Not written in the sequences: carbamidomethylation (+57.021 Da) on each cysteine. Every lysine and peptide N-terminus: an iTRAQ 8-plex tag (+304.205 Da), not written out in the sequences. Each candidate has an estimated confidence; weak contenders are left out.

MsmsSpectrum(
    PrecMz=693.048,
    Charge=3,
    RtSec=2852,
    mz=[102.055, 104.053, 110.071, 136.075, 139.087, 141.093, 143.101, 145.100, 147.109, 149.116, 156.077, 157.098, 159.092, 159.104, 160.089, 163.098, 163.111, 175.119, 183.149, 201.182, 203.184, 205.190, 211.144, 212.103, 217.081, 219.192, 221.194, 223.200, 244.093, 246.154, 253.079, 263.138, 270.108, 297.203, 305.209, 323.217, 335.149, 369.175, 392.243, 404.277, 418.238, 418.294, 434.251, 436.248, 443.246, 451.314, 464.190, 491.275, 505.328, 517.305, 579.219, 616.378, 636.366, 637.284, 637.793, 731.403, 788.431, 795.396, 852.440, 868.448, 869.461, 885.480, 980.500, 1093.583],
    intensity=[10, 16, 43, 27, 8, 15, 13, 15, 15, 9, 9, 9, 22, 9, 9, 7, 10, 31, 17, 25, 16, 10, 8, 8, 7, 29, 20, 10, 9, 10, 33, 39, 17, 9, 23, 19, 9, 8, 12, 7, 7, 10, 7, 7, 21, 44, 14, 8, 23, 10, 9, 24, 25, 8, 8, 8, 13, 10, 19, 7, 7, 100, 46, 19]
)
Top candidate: SIMTDQLVPGDVVSVGR
ID confidence: almost certain, 99%
Other possibilities: none close
PTMs: only the fixed ones; Formula: C82[13C]7H153N24[15N]O29S; Monoisotopic mass: 2076.1192 Da; Explained intensity: 38%; Backbone bonds with an ion: 13 of 16; Protein: Endoplasmic reticulum transmembrane helix translocase (C7M84_010866, A0A423T2X6); Measured neutral mass: 2076.122 Da; Stretches of unproven order: T4-D5, S14-G16
Assigned peaks: 104.05 [immonium M]; 175.12 [y_1]; 270.11 [int(PGD)]; 369.18 [int(VPGD)]; 392.24 [b_1]; 418.24 [y_4]; 443.25 [y_9++]; 505.33 [b_2]; 517.31 [y_5]; 616.38 [y_6]; 636.37 [b_3]; 731.40 [y_7]; 788.43 [y_8]; 852.44 [b_5]; 868.45 [y_9-NH3]; 885.48 [y_9]; 980.50 [b_6]; 1093.58 [b_7]

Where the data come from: The sample under study is from Penaeus vannamei. Conditions of this sample: material: hepatopancreas; treatment: white spot syndrome virus infection; time: 12 h post infection. Digestion was done with trypsin. Recorded on Q Exactive HF.